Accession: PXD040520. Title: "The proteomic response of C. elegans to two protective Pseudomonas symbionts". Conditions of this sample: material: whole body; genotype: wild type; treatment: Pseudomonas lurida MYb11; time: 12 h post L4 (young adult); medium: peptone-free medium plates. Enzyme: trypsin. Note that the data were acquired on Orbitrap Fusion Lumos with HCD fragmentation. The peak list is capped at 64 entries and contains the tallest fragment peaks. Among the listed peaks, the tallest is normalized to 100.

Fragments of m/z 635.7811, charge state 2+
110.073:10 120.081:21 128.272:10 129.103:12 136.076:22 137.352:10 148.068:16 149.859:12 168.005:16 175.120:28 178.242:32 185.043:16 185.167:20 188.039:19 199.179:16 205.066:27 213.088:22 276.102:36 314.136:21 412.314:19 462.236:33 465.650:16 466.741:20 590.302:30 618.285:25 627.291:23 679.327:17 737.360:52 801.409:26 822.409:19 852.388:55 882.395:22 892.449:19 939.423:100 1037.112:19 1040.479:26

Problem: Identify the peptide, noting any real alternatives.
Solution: [Acetyl]-STTSDFQTGER
Match confidence: 99%

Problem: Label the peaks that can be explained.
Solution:
y8 939.423
y7 852.388
y6 737.360
y4 462.236
y1 175.120
y9 1040.479
b2-H2O 213.088
Imm-F 120.081
b3-H2O 314.136

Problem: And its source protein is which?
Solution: SWI/SNF-related matrix-associated actin-dependent regulator of chromatin subfamily A containing DEAD/H box 1 homolog (smrd-1, G5EDG2), residues 2 to 12.

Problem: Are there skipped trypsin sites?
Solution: No, none.